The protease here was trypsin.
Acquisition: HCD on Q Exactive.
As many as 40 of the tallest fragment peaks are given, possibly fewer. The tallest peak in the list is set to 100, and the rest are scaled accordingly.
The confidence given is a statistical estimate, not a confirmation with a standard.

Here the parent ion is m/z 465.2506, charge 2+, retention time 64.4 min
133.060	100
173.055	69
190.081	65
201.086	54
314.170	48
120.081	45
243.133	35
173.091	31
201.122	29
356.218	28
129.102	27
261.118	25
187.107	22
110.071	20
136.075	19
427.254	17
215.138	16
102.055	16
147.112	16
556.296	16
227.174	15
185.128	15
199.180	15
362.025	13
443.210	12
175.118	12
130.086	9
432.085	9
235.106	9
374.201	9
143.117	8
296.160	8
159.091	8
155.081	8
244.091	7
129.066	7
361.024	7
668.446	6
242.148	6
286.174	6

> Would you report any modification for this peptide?
The answer is no.

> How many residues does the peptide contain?
Its length is 8 residues.

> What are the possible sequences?
ELEALIQN (0.90); alternatively ELAELIQN (0.05)

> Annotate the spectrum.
{"133.06": "y1", "261.12": "y2", "374.20": "y3", "243.13": "b2", "443.21": "b4", "556.30": "b5", "244.09": "y2-NH3", "102.06": "a1", "215.14": "a2", "296.16": "int(LEA-H2O)", "314.17": "int(LEA)", "427.25": "int(LEAL)"}

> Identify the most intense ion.
The m/z 133.060 peak is y1, meaning the last residue (N), charge 1+.

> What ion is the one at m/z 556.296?
m/z 556.296 is labelled b5, which refers to the first 5 residues (ELEAL), charge 1+.

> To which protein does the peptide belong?
Vigilin (HDLBP, Q00341), residues 789 to 796.